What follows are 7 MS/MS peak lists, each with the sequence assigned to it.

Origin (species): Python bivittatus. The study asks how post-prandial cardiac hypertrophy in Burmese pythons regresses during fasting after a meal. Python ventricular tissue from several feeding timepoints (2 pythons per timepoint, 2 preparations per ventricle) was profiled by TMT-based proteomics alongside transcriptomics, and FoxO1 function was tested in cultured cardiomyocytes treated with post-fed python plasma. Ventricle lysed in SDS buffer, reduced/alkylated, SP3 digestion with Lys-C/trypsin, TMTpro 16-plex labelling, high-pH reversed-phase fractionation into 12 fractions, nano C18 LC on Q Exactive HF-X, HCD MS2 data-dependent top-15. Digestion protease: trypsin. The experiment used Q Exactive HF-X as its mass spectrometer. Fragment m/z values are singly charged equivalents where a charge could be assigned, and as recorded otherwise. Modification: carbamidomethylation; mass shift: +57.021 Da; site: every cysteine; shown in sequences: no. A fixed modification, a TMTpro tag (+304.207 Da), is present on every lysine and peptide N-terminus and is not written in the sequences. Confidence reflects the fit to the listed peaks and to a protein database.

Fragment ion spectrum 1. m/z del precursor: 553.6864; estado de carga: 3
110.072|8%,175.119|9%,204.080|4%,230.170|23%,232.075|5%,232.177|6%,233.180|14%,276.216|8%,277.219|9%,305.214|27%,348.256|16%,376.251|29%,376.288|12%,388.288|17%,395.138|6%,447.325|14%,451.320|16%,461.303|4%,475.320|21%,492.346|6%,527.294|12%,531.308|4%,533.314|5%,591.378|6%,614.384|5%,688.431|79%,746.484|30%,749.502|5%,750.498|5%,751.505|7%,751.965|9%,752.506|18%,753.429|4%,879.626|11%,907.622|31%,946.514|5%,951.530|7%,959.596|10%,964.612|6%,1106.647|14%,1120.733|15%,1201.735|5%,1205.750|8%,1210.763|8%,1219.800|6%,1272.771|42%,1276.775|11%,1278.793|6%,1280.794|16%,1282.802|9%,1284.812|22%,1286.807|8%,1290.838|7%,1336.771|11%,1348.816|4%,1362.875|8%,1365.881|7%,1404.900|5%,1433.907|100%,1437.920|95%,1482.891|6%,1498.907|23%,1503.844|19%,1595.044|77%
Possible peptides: {"AVKPGM[+15.9949]K": 0.90}
Bond coverage: 4 of 6; Source protein: Xaa-Pro dipeptidase (PEPD, A0A9F2W7T5); Position in protein: 215-221; Species: Python bivittatus
What each peak is:
110.072|8% n/a,175.119|9% n/a,204.080|4% n/a,230.170|23% n/a,232.075|5% n/a,232.177|6% n/a,233.180|14% n/a,276.216|8% n/a,277.219|9% n/a,305.214|27% tag ion,348.256|16% a1,376.251|29% b1,376.288|12% n/a,388.288|17% n/a,395.138|6% n/a,447.325|14% a2,451.320|16% y1,461.303|4% n/a,475.320|21% b2,492.346|6% n/a,527.294|12% n/a,531.308|4% n/a,533.314|5% n/a,591.378|6% y3-64,614.384|5% n/a,688.431|79% y4-64,746.484|30% n/a,749.502|5% n/a,750.498|5% n/a,751.505|7% n/a,751.965|9% n/a,752.506|18% n/a,753.429|4% n/a,879.626|11% a3,907.622|31% b3,946.514|5% n/a,951.530|7% n/a,959.596|10% n/a,964.612|6% n/a,1106.647|14% n/a,1120.733|15% y5-64,1201.735|5% n/a,1205.750|8% n/a,1210.763|8% n/a,1219.800|6% y6-64,1272.771|42% n/a,1276.775|11% n/a,1278.793|6% n/a,1280.794|16% n/a,1282.802|9% n/a,1284.812|22% n/a,1286.807|8% n/a,1290.838|7% n/a,1336.771|11% n/a,1348.816|4% n/a,1362.875|8% n/a,1365.881|7% n/a,1404.900|5% n/a,1433.907|100% n/a,1437.920|95% n/a,1482.891|6% n/a,1498.907|23% n/a,1503.844|19% n/a,1595.044|77% n/a

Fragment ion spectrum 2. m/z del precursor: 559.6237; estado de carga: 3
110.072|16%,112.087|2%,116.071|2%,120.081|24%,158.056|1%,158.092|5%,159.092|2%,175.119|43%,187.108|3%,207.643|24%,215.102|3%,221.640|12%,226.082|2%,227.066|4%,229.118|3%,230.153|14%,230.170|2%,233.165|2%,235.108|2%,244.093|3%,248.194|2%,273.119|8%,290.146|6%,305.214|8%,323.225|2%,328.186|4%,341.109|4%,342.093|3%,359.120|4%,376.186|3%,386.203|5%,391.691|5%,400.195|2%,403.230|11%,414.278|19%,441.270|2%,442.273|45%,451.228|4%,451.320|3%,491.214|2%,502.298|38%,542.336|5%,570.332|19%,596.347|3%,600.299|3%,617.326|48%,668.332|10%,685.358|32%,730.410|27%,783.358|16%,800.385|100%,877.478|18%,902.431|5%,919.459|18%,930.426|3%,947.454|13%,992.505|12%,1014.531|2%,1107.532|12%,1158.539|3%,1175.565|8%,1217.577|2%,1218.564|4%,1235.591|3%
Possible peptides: {"HQDDFLDVIDR": 0.99}
Bond coverage: 10 of 10; Source protein: Deoxyribonuclease TATDN1 (TATDN1, A0A9F2WA51); Position in protein: 28-38; Species: Python bivittatus
What each peak is:
110.072|16% imm. H,112.087|2% imm. R-17,116.071|2% n/a,120.081|24% imm. F,158.056|1% n/a,158.092|5% y1-17,159.092|2% n/a,175.119|43% y1,187.108|3% int. DV-28,207.643|24% n/a,215.102|3% int. DV,221.640|12% b1^2,226.082|2% n/a,227.066|4% n/a,229.118|3% int. LD,230.153|14% n/a,230.170|2% n/a,233.165|2% n/a,235.108|2% n/a,244.093|3% int. QD,248.194|2% n/a,273.119|8% y2-17,290.146|6% y2,305.214|8% tag ion,323.225|2% n/a,328.186|4% int. LDV,341.109|4% n/a,342.093|3% n/a,359.120|4% int. QDD,376.186|3% int. DFL,386.203|5% y3-17,391.691|5% b4-18^2,400.195|2% n/a,403.230|11% y3,414.278|19% a1,441.270|2% int. LDVI,442.273|45% b1,451.228|4% n/a,451.320|3% n/a,491.214|2% int. DDFL,502.298|38% y4,542.336|5% a2,570.332|19% b2,596.347|3% n/a,600.299|3% y5-17,617.326|48% y5,668.332|10% b3-17,685.358|32% b3,730.410|27% y6,783.358|16% b4-17,800.385|100% b4,877.478|18% y7,902.431|5% n/a,919.459|18% a5,930.426|3% b5-17,947.454|13% b5,992.505|12% y8,1014.531|2% n/a,1107.532|12% y9,1158.539|3% b7-17,1175.565|8% b7,1217.577|2% y10-18,1218.564|4% y10-17,1235.591|3% y10

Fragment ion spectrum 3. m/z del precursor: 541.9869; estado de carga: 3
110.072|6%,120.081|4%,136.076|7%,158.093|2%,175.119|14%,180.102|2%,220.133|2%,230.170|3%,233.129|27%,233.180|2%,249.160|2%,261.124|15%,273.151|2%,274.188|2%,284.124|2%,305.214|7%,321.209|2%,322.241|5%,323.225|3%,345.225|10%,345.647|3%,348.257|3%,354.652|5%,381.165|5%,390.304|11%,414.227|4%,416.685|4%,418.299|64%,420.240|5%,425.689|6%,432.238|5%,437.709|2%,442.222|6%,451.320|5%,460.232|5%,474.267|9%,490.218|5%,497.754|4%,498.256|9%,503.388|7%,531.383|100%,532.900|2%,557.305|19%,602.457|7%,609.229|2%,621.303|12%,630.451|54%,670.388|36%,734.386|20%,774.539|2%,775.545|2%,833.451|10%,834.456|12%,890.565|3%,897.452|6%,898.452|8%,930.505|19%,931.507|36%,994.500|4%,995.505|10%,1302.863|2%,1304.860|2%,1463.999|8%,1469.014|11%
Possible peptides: {"LLVPYLM[+15.9949]EAVR": 0.99}
Bond coverage: 10 of 10; Source protein: Hydroxyacyl-coenzyme A dehydrogenase, mitochondrial (HADH, A0A9F2PLC0); Position in protein: 217-227; Species: Python bivittatus
What each peak is:
110.072|6% n/a,120.081|4% n/a,136.076|7% imm. Y,158.093|2% y1-17,175.119|14% y1,180.102|2% n/a,220.133|2% n/a,230.170|3% n/a,233.129|27% int. PY-28,233.180|2% n/a,249.160|2% n/a,261.124|15% int. PY,273.151|2% n/a,274.188|2% y2,284.124|2% n/a,305.214|7% tag ion,321.209|2% n/a,322.241|5% n/a,323.225|3% n/a,345.225|10% y3,345.647|3% n/a,348.257|3% n/a,354.652|5% n/a,381.165|5% n/a,390.304|11% a1,414.227|4% n/a,416.685|4% n/a,418.299|64% b1,420.240|5% n/a,425.689|6% n/a,432.238|5% n/a,437.709|2% n/a,442.222|6% n/a,451.320|5% n/a,460.232|5% n/a,474.267|9% y4,490.218|5% n/a,497.754|4% y8^2,498.256|9% n/a,503.388|7% a2,531.383|100% b2,532.900|2% n/a,557.305|19% y5-64,602.457|7% a3,609.229|2% n/a,621.303|12% y5,630.451|54% b3,670.388|36% y6-64,734.386|20% y6,774.539|2% n/a,775.545|2% n/a,833.451|10% y7-64,834.456|12% n/a,890.565|3% b5,897.452|6% y7,898.452|8% n/a,930.505|19% y8-64,931.507|36% n/a,994.500|4% y8,995.505|10% n/a,1302.863|2% n/a,1304.860|2% n/a,1463.999|8% n/a,1469.014|11% n/a

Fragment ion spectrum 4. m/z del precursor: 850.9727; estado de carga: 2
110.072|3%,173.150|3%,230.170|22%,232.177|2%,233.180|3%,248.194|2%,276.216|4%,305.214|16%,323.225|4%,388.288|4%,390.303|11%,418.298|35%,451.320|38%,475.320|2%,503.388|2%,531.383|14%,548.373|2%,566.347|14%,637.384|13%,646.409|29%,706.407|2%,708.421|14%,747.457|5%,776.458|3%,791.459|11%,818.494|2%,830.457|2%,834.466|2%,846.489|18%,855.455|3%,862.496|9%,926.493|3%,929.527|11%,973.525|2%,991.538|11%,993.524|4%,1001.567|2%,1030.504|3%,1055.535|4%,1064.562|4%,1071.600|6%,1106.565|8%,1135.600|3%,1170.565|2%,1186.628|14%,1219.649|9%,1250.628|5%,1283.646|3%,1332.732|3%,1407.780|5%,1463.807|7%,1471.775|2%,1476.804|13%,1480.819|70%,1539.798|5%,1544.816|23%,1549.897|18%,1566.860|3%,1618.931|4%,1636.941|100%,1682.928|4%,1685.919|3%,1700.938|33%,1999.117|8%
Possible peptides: {"LLDEAM[+15.9949]AADK": 0.99}
Bond coverage: 9 of 9; Source protein: Glyoxalase domain-containing protein 4 (GLOD4, A0A9F2WKH8); Position in protein: 274-283; Species: Python bivittatus
What each peak is:
110.072|3% n/a,173.150|3% n/a,230.170|22% n/a,232.177|2% n/a,233.180|3% n/a,248.194|2% n/a,276.216|4% n/a,305.214|16% tag ion,323.225|4% n/a,388.288|4% n/a,390.303|11% a1,418.298|35% b1,451.320|38% y1,475.320|2% n/a,503.388|2% a2,531.383|14% b2,548.373|2% n/a,566.347|14% y2,637.384|13% y3,646.409|29% b3,706.407|2% n/a,708.421|14% y4,747.457|5% n/a,776.458|3% n/a,791.459|11% y5-64,818.494|2% a5,830.457|2% n/a,834.466|2% n/a,846.489|18% b5,855.455|3% y5,862.496|9% y6-64,926.493|3% y6,929.527|11% b6-64,973.525|2% n/a,991.538|11% y7-64,993.524|4% b6,1001.567|2% n/a,1030.504|3% n/a,1055.535|4% y7,1064.562|4% b7,1071.600|6% b8-64,1106.565|8% y8-64,1135.600|3% b8,1170.565|2% y8,1186.628|14% b9-64,1219.649|9% y9-64,1250.628|5% b9,1283.646|3% y9,1332.732|3% n/a,1407.780|5% n/a,1463.807|7% n/a,1471.775|2% n/a,1476.804|13% n/a,1480.819|70% n/a,1539.798|5% n/a,1544.816|23% n/a,1549.897|18% n/a,1566.860|3% n/a,1618.931|4% n/a,1636.941|100% n/a,1682.928|4% n/a,1685.919|3% n/a,1700.938|33% prec,1999.117|8% n/a

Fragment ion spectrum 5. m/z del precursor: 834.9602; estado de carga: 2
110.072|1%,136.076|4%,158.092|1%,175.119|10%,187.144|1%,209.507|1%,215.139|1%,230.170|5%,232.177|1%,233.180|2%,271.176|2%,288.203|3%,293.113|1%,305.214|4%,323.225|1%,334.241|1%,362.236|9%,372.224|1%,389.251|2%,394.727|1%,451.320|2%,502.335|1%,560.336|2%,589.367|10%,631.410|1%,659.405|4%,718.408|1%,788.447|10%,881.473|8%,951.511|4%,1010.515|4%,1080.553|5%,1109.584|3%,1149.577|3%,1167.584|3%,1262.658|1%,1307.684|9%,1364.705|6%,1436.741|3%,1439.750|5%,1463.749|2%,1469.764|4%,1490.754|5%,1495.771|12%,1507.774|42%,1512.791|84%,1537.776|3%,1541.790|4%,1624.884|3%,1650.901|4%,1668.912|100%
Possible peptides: {"GPTVEYESLTLR": 0.99}
Bond coverage: 10 of 11; Source protein: Leukocyte receptor cluster member 4 (LOC103066652, A0A9F5N294); Position in protein: 285-296; Species: Python bivittatus
What each peak is:
110.072|1% n/a,136.076|4% imm. Y,158.092|1% y1-17,175.119|10% y1,187.144|1% n/a,209.507|1% n/a,215.139|1% n/a,230.170|5% n/a,232.177|1% n/a,233.180|2% n/a,271.176|2% y2-17,288.203|3% y2,293.113|1% n/a,305.214|4% tag ion,323.225|1% n/a,334.241|1% a1,362.236|9% b1,372.224|1% y3-17,389.251|2% y3,394.727|1% n/a,451.320|2% n/a,502.335|1% y4,560.336|2% b3,589.367|10% y5,631.410|1% a4,659.405|4% b4,718.408|1% y6,788.447|10% b5,881.473|8% y7,951.511|4% b6,1010.515|4% y8,1080.553|5% b7,1109.584|3% y9,1149.577|3% b8-18,1167.584|3% b8,1262.658|1% b9-18,1307.684|9% y11,1364.705|6% n/a,1436.741|3% n/a,1439.750|5% n/a,1463.749|2% n/a,1469.764|4% n/a,1490.754|5% n/a,1495.771|12% n/a,1507.774|42% n/a,1512.791|84% n/a,1537.776|3% n/a,1541.790|4% n/a,1624.884|3% n/a,1650.901|4% n/a,1668.912|100% prec

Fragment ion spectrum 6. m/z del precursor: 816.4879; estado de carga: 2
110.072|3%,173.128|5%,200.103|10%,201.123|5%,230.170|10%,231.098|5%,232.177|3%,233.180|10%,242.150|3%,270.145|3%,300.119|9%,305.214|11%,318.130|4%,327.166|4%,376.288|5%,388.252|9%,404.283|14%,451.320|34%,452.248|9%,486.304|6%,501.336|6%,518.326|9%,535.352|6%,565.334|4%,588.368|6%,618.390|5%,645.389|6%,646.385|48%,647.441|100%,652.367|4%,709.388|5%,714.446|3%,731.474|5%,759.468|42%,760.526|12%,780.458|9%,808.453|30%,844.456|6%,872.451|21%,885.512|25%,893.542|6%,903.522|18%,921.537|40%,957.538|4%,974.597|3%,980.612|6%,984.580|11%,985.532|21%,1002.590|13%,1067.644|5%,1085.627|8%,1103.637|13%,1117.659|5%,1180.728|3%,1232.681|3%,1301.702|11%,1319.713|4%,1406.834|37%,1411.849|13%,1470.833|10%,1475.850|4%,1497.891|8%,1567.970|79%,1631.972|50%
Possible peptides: {"M[+15.9949]LSGYIPVK": 0.90, "M[+15.9949]ISGYIPVK": 0.10}
Bond coverage: 7 of 8
What each peak is (top candidate):
110.072|3% n/a,173.128|5% n/a,200.103|10% n/a,201.123|5% n/a,230.170|10% n/a,231.098|5% n/a,232.177|3% n/a,233.180|10% n/a,242.150|3% n/a,270.145|3% n/a,300.119|9% n/a,305.214|11% tag ion,318.130|4% n/a,327.166|4% n/a,376.288|5% n/a,388.252|9% n/a,404.283|14% n/a,451.320|34% y1,452.248|9% b1,486.304|6% n/a,501.336|6% b2-64,518.326|9% n/a,535.352|6% n/a,565.334|4% b2,588.368|6% b3-64,618.390|5% n/a,645.389|6% b4-64,646.385|48% n/a,647.441|100% y3,652.367|4% b3,709.388|5% b4,714.446|3% n/a,731.474|5% n/a,759.468|42% n/a,760.526|12% y4,780.458|9% n/a,808.453|30% b5-64,844.456|6% a5,872.451|21% b5,885.512|25% n/a,893.542|6% n/a,903.522|18% n/a,921.537|40% b6-64,957.538|4% a6,974.597|3% n/a,980.612|6% y6,984.580|11% n/a,985.532|21% b6,1002.590|13% n/a,1067.644|5% y7,1085.627|8% n/a,1103.637|13% n/a,1117.659|5% b8-64,1180.728|3% y8,1232.681|3% n/a,1301.702|11% n/a,1319.713|4% n/a,1406.834|37% n/a,1411.849|13% n/a,1470.833|10% n/a,1475.850|4% n/a,1497.891|8% n/a,1567.970|79% n/a,1631.972|50% prec

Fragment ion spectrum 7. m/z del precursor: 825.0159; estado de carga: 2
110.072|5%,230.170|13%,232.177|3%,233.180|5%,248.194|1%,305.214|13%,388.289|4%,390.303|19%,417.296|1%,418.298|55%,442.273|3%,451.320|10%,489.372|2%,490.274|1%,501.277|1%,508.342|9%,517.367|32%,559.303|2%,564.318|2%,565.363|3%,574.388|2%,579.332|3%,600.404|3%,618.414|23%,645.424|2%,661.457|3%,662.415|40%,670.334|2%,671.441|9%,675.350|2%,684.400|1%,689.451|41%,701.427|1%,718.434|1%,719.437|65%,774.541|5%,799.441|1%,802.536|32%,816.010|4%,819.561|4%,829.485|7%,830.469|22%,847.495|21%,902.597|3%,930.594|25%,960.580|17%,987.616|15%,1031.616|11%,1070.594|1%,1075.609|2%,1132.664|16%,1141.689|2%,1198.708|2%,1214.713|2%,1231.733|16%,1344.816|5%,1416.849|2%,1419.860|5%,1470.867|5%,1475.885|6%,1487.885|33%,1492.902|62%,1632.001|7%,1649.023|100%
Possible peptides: {"IVTAIQGPGGK": 0.99}
Bond coverage: 10 of 10; Source protein: Isocitrate dehydrogenase [NAD] subunit, mitochondrial (IDH3A, A0A9F3QTZ4); Position in protein: 67-77; Species: Python bivittatus
What each peak is:
110.072|5% n/a,230.170|13% n/a,232.177|3% n/a,233.180|5% n/a,248.194|1% n/a,305.214|13% tag ion,388.289|4% n/a,390.303|19% a1,417.296|1% n/a,418.298|55% b1,442.273|3% n/a,451.320|10% y1,489.372|2% a2,490.274|1% n/a,501.277|1% n/a,508.342|9% y2,517.367|32% b2,559.303|2% n/a,564.318|2% n/a,565.363|3% y3,574.388|2% n/a,579.332|3% n/a,600.404|3% b3-18,618.414|23% b3,645.424|2% n/a,661.457|3% a4,662.415|40% y4,670.334|2% n/a,671.441|9% b4-18,675.350|2% n/a,684.400|1% n/a,689.451|41% b4,701.427|1% n/a,718.434|1% n/a,719.437|65% y5,774.541|5% a5,799.441|1% n/a,802.536|32% b5,816.010|4% prec-18^2,819.561|4% n/a,829.485|7% n/a,830.469|22% y6-17,847.495|21% y6,902.597|3% a6,930.594|25% b6,960.580|17% y7,987.616|15% b7,1031.616|11% y8,1070.594|1% n/a,1075.609|2% n/a,1132.664|16% y9,1141.689|2% b9,1198.708|2% b10,1214.713|2% y10-17,1231.733|16% y10,1344.816|5% n/a,1416.849|2% n/a,1419.860|5% n/a,1470.867|5% n/a,1475.885|6% n/a,1487.885|33% n/a,1492.902|62% n/a,1632.001|7% n/a,1649.023|100% prec